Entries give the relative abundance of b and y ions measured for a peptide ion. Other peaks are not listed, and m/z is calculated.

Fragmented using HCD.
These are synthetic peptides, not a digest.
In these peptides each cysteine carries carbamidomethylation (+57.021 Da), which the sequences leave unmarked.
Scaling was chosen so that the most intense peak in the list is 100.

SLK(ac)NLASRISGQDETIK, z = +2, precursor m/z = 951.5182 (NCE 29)
<pre>
147.1128:100% "y1";
260.1969:66% "y2";
361.2445:67% "y3";
371.2289:45% "b3";
485.2718:34% "b4";
490.2871:88% "y4";
598.3559:36% "b5";
605.3141:31% "y5";
649.3647:12% "b12(2+)";
706.8782:11% "b13(2+)";
709.3859:13% "y13(2+)";
771.3995:18% "b14(2+)";
790.3941:18% "y7";
821.9234:48% "b15(2+)";
851.4601:70% "y15(2+)";
877.4261:42% "y8";
878.4654:12% "b16(2+)";
912.5261:45% "b8";
1025.6102:66% "b9";
1112.6422:73% "b10";
1169.6637:15% "b11";
1233.6433:37% "y11";
1297.7223:18% "b12";
1304.6804:40% "y12";
1412.7493:99% "b13";
1417.7645:15% "y13";
1531.8075:16% "y14";
1541.7919:45% "b14";
1642.8395:39% "b15";
1755.9236:35% "b16"
</pre>

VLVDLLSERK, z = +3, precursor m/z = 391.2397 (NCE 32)
<pre>
147.1128:2% "y1";
213.1598:35% "b2";
260.1479:2% "y4(2+)";
303.2139:13% "y2";
316.6899:8% "y5(2+)";
373.2320:16% "y6(2+)";
427.2551:4% "b4";
430.7455:19% "y7(2+)";
432.2565:9% "y3";
480.2797:17% "y8(2+)";
519.2885:100% "y4";
536.8217:5% "y9(2+)";
632.3726:67% "y5";
745.4567:36% "y6";
860.4836:61% "y7";
959.5520:5% "y8"
</pre>

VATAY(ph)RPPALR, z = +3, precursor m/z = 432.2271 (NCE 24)
<pre>
171.1128:12% "b2";
175.1190:2% "y1";
476.7419:6% "y7(2+)";
512.2604:15% "y8(2+)";
553.3456:2% "y5";
562.7842:100% "y9(2+)";
598.3028:50% "y10(2+)"
</pre>

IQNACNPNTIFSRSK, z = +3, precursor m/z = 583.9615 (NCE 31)
<pre>
147.1128:14% "y1";
234.1448:3% "y2";
242.1499:57% "b2";
312.6768:6% "y5(2+)";
356.1928:12% "b3";
369.2189:4% "y6(2+)";
390.2459:4% "y3";
419.7427:3% "y7(2+)";
427.2299:7% "b4";
476.7642:2% "y8(2+)";
477.2780:21% "y4";
525.2905:36% "y9(2+)";
582.3120:15% "y10(2+)";
587.2606:4% "b5";
624.3464:66% "y5";
662.3273:29% "y11(2+)";
697.8459:25% "y12(2+)";
701.3035:7% "b6";
737.4304:26% "y6";
754.8674:100% "y13(2+)";
802.3859:8% "b14(2+)";
818.8967:18% "y14(2+)";
838.4781:21% "y7";
952.5211:7% "y8";
1013.4469:1% "b9";
1049.5739:40% "y9";
1163.6167:11% "y10";
1323.6473:3% "y11"
</pre>

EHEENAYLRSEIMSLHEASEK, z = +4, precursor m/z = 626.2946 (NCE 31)
<pre>
147.1128:62% "y1";
267.1088:100% "b2";
350.6667:93% "y6(2+)";
363.1874:17% "y3";
396.1514:24% "b3";
407.2087:14% "y7(2+)";
434.2245:34% "y4";
450.7247:17% "y8(2+)";
516.2449:7% "y9(2+)";
563.2672:62% "y5";
598.3015:14% "y15(3+)";
647.3038:17% "b16(3+)";
659.9948:24% "y17(3+)";
679.8022:34% "b11(2+)";
680.8243:7% "y12(2+)";
690.3179:14% "b17(3+)";
700.3260:83% "y6";
703.0090:34% "y18(3+)";
736.3442:41% "b12(2+)";
743.0076:7% "b19(3+)";
746.0232:66% "y19(3+)";
758.8748:7% "y13(2+)";
786.0219:10% "b20(3+)";
801.8645:14% "b13(2+)";
813.4101:21% "y7";
815.4169:17% "y14(2+)";
845.3805:24% "b14(2+)";
896.9485:17% "y15(2+)";
900.4421:38% "y8";
901.9225:7% "b15(2+)";
932.4671:14% "y16(2+)";
989.4886:17% "y17(2+)";
1031.4827:14% "y9"
</pre>

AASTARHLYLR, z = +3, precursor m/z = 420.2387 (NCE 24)
<pre>
143.0815:16% "b2";
175.1190:2% "y1";
230.1135:1% "b3";
282.6788:1% "y4(2+)";
348.1828:3% "b7(2+)";
404.7249:3% "b8(2+)";
429.2589:1% "y6(2+)";
451.2664:5% "y3";
464.7774:6% "y7(2+)";
515.3013:13% "y8(2+)";
558.8173:100% "y9(2+)";
564.3504:2% "y4";
594.3358:23% "y10(2+)";
695.3583:1% "b7"
</pre>

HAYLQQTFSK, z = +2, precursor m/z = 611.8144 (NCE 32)
<pre>
147.1128:13% "y1";
209.1033:100% "b2";
234.1448:31% "y2";
307.1583:5% "b5(2+)";
371.1876:4% "b6(2+)";
372.1666:19% "b3";
381.2133:16% "y3";
421.7114:7% "b7(2+)";
482.2609:17% "y4";
485.2507:17% "b4";
538.7616:1% "b9(2+)";
610.3195:13% "y5";
613.3093:18% "b5";
738.3781:13% "y6";
741.3679:14% "b6";
842.4155:11% "b7";
851.4622:22% "y7";
989.4839:5% "b8";
1014.5255:60% "y8";
1076.5160:3% "b9";
1085.5626:40% "y9"
</pre>

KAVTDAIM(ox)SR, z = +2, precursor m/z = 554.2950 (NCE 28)
<pre>
175.1190:8% "y1";
200.1394:29% "b2";
262.1510:4% "y2";
299.2078:40% "b3";
400.2554:13% "b4";
405.1947:2% "y7(2+)";
409.1864:11% "y3";
454.7289:3% "y8(2+)";
490.2475:1% "y9(2+)";
515.2824:25% "b5";
586.3195:6% "b6";
593.3076:43% "y5";
699.4036:8% "b7";
708.3345:40% "y6";
809.3822:100% "y7";
846.4390:2% "b8";
908.4506:91% "y8";
933.4710:1% "b9";
979.4877:88% "y9"
</pre>

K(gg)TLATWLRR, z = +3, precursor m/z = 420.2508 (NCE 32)
<pre>
175.1190:12% "y1";
315.6954:1% "y4(2+)";
366.2192:4% "y5(2+)";
401.7378:18% "y6(2+)";
444.3041:2% "y3";
458.2798:68% "y7(2+)";
508.8036:100% "y8(2+)";
630.3834:2% "y4";
731.4311:2% "y5";
802.4683:2% "y6"
</pre>

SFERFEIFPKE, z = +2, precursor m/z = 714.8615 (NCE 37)
<pre>
148.0604:2% "y1";
235.1077:4% "b2";
276.1554:27% "y2";
364.1503:2% "b3";
373.2082:38% "y3";
398.6848:3% "b6(2+)";
520.2514:14% "b4";
667.3198:4% "b5";
796.3624:100% "b6";
909.4465:68% "b7";
1056.5149:73% "b8";
1194.6154:1% "y9"
</pre>